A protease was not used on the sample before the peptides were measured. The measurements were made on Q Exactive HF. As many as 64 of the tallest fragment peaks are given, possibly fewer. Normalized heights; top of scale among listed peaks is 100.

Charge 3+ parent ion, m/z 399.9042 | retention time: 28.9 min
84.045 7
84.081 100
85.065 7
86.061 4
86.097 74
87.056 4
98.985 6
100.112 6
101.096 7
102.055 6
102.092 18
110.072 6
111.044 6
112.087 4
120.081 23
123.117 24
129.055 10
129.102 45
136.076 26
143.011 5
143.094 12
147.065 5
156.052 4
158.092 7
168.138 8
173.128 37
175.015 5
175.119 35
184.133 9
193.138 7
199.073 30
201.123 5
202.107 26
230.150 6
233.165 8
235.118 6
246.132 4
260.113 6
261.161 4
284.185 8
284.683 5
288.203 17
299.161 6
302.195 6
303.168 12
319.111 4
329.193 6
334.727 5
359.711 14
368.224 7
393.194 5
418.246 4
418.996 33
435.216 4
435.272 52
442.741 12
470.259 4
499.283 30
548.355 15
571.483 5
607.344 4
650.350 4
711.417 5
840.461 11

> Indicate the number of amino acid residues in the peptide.
The peptide is 9 residues long.

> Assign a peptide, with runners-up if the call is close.
KTKEYIFLR
Reliability: 0.99

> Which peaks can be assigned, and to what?
| m/z | ion |
|---|---|
| 84.081 | K-17 immonium |
| 86.097 | L/I immonium |
| 435.272 | y3 |
| 175.119 | y1 |
| 136.076 | Y immonium |
| 120.081 | F immonium |
| 288.203 | y2 |
| 548.355 | y4 |
| 840.461 | y6 |
| 158.092 | y1-17 |
| 84.045 | E-18 immonium |
| 102.055 | E immonium |
| 230.150 | b2 |
| 711.417 | y5 |
| 470.259 | b4-17 |
| 112.087 | R-17 immonium |
| 418.246 | y3-17 |
| 650.350 | b5 |

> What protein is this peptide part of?
Probable helicase with zinc finger domain (HELZ, P42694), residues 562 to 570.

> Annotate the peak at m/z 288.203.
m/z 288.203 is identified as y2, representing the last 2 residues (LR), charge 1+.

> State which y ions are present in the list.
y1, y2, y3, y4, y5 and y6.